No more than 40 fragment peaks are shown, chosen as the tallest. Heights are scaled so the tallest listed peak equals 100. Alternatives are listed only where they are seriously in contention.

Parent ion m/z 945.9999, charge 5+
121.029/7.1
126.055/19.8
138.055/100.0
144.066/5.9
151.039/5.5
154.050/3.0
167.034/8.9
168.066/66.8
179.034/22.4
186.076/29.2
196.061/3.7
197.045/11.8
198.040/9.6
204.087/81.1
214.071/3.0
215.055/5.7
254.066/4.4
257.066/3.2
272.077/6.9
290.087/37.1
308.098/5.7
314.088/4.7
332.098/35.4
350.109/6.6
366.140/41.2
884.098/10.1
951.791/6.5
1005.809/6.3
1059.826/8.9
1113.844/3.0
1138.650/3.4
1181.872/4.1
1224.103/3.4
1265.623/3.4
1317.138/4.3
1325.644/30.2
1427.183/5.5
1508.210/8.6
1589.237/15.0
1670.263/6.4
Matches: unassigned
Precursor neutral mass: 4724.963 Da

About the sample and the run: The origin of the sample is Mus musculus. Aged female mice were fed a high-fat diet with angiotensin II infusion to model HFpEF, then treated with semaglutide, vehicle or pair feeding, and compared with chow controls. Left ventricle and plasma proteomes were measured. Sample conditions: material: blood plasma. The sample was digested using trypsin. Which fragmentation method? HCD.